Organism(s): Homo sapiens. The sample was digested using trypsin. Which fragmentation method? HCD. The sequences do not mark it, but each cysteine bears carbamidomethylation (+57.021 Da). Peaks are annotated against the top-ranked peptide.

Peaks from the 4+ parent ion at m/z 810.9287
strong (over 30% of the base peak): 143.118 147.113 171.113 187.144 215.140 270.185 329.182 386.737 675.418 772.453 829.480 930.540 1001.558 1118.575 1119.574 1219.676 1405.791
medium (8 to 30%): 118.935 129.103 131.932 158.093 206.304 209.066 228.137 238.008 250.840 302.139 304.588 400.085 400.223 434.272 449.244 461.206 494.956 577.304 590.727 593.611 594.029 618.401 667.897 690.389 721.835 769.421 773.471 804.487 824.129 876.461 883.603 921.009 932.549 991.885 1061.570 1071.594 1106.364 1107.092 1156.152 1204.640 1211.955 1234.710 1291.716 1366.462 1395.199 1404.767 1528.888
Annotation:
147.113 → y(1) +K
449.244 → y(4) +QSS
577.304 → y(5) +Q
690.389 → y(6) +I
1061.570 → y(9) +EEI
1118.575 → y(10) +G
129.103 → y(1)-H2O
1119.574 → y(10) iso1
First choice: (+42.01)-ELQDGIGQRQTVVRTLNATGEEIIQQSSK [tentative]
Observed mass: 3239.686 Da